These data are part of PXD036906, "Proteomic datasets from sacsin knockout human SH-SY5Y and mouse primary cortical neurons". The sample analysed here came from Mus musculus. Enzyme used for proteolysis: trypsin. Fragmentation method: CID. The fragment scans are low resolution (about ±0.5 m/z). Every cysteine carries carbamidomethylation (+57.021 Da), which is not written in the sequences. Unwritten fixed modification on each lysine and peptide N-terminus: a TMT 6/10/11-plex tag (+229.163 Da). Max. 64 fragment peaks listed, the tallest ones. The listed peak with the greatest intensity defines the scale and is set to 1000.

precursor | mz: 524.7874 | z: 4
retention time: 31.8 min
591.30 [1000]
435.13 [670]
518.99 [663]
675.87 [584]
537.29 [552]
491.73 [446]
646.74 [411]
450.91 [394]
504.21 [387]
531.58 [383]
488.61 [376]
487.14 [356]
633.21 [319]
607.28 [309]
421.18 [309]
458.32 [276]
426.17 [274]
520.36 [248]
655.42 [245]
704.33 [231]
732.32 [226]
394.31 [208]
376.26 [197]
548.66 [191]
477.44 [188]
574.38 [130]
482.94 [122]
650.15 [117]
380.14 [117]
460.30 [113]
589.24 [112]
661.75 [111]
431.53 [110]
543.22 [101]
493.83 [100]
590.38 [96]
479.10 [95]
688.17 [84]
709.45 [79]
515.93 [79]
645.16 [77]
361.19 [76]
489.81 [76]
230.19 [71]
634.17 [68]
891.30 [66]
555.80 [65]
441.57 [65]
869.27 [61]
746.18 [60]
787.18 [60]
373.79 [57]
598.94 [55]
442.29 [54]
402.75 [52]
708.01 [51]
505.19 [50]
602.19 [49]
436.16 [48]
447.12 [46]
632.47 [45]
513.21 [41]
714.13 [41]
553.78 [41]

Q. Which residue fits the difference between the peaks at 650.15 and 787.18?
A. With a residue mass of 137.06, histidine (H) matches the gap of 137.03.

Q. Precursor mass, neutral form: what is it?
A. 2095.120 Da, where the mass equals 4 times (m/z − 1.00728).

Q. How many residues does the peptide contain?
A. Residue count: 13.

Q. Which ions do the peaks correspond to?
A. 376.26: y1; 504.21: y2; 633.21: y3; 373.79: y4++; 442.29: y5++; 555.80: y7++; 591.30: y8++; 655.42: y9++; 537.29: y11+++; 487.14: b2; 650.15: b3; 787.18: b4; 394.31: b4++; 458.32: b5++; 493.83: b6++; 543.22: b7++; 607.28: b8++; 675.87: b9++; 450.91: b9+++; 732.32: b10++; 488.61: b10+++; 574.38: b12+++ or y12-H2O+++; 520.36: parent-H2O++++; 505.19: y2 isotope; 634.17: y3 isotope

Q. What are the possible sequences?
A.
#1 QEYHQAVQHLEQK | confident

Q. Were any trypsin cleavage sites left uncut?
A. Zero.